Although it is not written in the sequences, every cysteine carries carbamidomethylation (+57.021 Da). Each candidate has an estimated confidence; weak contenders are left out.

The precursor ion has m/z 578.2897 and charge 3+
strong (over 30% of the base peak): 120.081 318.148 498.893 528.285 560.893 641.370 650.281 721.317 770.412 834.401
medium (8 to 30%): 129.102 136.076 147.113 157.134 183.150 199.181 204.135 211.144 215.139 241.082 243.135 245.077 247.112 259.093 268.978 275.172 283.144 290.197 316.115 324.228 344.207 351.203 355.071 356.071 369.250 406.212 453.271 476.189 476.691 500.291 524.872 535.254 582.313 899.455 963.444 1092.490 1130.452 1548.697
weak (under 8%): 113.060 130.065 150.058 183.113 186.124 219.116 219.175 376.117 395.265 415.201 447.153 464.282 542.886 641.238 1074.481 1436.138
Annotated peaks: 147.113 is y1 +K, 204.135 is y2 +G, 275.172 is y3 +A, 406.212 is y4 +M, 535.254 is y5 +E, 650.281 is y6 +D, 721.317 is y7 +A, 834.401 is y8 +L, 963.444 is y9 +E, 1092.490 is y10 +E, 247.112 is b2 +M(+15.99)V, 318.148 is b3 +A, 415.201 is b4 +P, 528.285 is b5 +I, 641.370 is b6 +I, 770.412 is b7 +E, 899.455 is b8 +E, 129.102 is y1-H2O, 186.124 is y2-H2O, 1074.481 is y10-H2O, 183.113 is b2-CH4SO, 351.203 is b4-CH4SO, 219.116 is a2, 500.291 is a5, 183.150 is PI-CO internal, 211.144 is PI internal, 215.139 is IE-CO internal, 241.082 is EE-H2O internal, 243.135 is IE internal, 245.077 is DE internal, 259.093 is EE internal, 316.115 is ADE internal, 324.228 is PII internal, 376.117 is DEM internal, 395.265 is APII internal, 447.153 is ADEM internal, 453.271 is PIIE internal, 582.313 is PIIEE internal
Potential peptides:
  M(+15.99)VAPIIEELADEMAGK [0.99]
Elemental formula: C74H125N17O26S2
Monoisotopic mass: 1731.8423 Da
Mass error: +2.9 ppm
Matched intensity: 63%
Backbone bonds with an ion: 14 of 15
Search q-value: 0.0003
Measured neutral mass: 1731.847 Da

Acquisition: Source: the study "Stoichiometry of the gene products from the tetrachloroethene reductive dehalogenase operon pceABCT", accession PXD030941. The sample was digested using trypsin. Tandem mass spectra were obtained on Orbitrap Exploris 480.